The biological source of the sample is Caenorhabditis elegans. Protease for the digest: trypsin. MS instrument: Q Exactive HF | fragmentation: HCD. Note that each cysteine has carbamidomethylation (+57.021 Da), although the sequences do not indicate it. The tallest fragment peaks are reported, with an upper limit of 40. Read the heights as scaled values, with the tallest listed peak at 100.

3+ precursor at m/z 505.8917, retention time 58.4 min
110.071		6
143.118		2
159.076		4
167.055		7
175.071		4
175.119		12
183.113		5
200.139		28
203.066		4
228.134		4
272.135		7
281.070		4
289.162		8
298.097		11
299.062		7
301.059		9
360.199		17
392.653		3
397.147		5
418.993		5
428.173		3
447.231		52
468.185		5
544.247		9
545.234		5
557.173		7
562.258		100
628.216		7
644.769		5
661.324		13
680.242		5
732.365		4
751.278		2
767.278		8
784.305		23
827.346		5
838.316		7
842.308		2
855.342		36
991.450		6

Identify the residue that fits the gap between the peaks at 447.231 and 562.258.
The separation is 115.027, consistent with aspartate (D) at residue mass 115.027.

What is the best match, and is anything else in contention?
NICHGSDAVDSANR - almost certain

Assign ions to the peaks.
110.071 (H immonium) | 159.076 (internal-SA) | 175.071 (internal-SD-CO) | 175.119 (y(1)) | 200.139 (a(2)) | 203.066 (internal-SD) | 228.134 (b(2)) | 272.135 (y(2)-NH3) | 289.162 (y(2)) | 298.097 (internal-CH) | 360.199 (y(3)) | 392.653 (b(7)^2+) | 397.147 (internal-HGSD) | 428.173 (b(8)^2+) | 447.231 (y(4)) | 544.247 (y(5)-H2O) | 545.234 (y(5)-NH3) | 562.258 (y(5)) | 644.769 (y(12)^2+) | 661.324 (y(6)) | 732.365 (y(7)) | 767.278 (b(7)-NH3) | 784.305 (b(7)) | 827.346 (a(8)) | 838.316 (b(8)-NH3) | 855.342 (b(8)) | 991.450 (y(10))

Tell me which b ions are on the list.
b2, b7 and b8.